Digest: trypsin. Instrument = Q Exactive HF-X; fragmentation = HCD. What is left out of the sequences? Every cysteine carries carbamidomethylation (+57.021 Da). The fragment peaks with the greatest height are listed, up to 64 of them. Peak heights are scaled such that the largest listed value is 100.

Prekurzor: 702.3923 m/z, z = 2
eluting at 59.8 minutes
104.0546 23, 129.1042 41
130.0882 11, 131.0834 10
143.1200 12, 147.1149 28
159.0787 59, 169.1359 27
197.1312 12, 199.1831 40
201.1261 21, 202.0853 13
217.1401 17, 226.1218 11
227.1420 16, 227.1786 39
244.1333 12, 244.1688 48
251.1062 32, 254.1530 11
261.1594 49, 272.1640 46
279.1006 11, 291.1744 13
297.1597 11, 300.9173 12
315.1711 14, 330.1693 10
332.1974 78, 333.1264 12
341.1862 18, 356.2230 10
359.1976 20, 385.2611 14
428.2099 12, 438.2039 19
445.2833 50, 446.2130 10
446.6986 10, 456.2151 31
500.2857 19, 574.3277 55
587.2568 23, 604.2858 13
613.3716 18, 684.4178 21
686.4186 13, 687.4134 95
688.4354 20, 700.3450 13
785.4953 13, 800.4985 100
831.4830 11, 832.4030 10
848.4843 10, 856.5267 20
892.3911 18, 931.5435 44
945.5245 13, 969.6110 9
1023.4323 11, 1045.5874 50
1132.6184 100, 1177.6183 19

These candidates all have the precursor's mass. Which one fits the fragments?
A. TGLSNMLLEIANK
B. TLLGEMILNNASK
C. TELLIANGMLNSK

Candidate A, TGLSNMLLEIANK. Ion types: b and y; matched: 14 for A, 1 for B and 1 for C.

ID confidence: 0.99
Fragment assignments: 147.1149 -> y1+, 261.1594 -> y2+, 332.1974 -> y3+, 445.2833 -> y4+, 574.3277 -> y5+, 687.4134 -> y6+, 800.4985 -> y7+, 931.5435 -> y8+, 1045.5874 -> y9+, 1132.6184 -> y10+, 159.0787 -> b2+, 272.1640 -> b3+, 359.1976 -> b4+, 604.2858 -> b6+, 129.1042 -> y1-H2O+, 130.0882 -> y1-NH3+, 244.1333 -> y2-NH3+, 315.1711 -> y3-NH3+, 254.1530 -> b3-H2O+, 341.1862 -> b4-H2O+, 456.2151 -> b5-NH3+, 587.2568 -> b6-NH3+, 700.3450 -> b7-NH3+, 131.0834 -> a2+, 244.1688 -> a3+, 199.1831 -> int(LL-CO), 201.1261 -> int(LS), 202.0853 -> int(SN), 227.1786 -> int(LL), 333.1264 -> int(SNM), 356.2230 -> int(LLE), 446.2130 -> int(LSNM), 104.0546 -> immonium M